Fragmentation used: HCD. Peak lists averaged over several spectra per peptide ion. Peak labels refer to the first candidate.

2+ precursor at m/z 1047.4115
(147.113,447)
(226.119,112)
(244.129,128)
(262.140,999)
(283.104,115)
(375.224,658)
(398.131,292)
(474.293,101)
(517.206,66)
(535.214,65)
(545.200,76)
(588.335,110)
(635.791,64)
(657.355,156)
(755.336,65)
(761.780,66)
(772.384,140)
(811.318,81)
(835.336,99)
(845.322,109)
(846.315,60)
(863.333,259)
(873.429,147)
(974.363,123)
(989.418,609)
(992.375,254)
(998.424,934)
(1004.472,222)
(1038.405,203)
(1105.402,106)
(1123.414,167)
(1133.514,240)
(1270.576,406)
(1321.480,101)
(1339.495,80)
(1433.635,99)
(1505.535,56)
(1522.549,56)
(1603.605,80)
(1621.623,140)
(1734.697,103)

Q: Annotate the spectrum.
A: y1 +K 147.113; y2 +D 262.140; y3 +I 375.224; y4 +V 474.293; y5 +N 588.335; y6 +S[+79.9663] 755.336; b7 863.333; b8 +E 992.375; b9 +M 1123.414; b11 +TD 1339.495; b16^2 974.363; y2-18 244.129; y6-98 657.355; y7-98 772.384; y8-98 873.429; y9-98 1004.472; y10-98 1133.514; y11-98 1270.576; y11-98^2 635.791; y12-98 1433.635; b3-18 283.104; b4-18 398.131; b5-18 545.200; b7-18 845.322; b7-17 846.315; b9-18 1105.402; b11-18 1321.480; b13-98 1522.549; b13-98^2 761.780; b14-98 1621.623; b14-98^2 811.318; b15-98 1734.697; a7 835.336; precursor-98^2 998.424; precursor-18^2 1038.405

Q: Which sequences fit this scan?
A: EGNDFYHEMTDS[+79.9663]NVIDK - 0.99

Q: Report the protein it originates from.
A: ATP synthase subunit beta (atpD, P0ABB4), residues 186 to 202.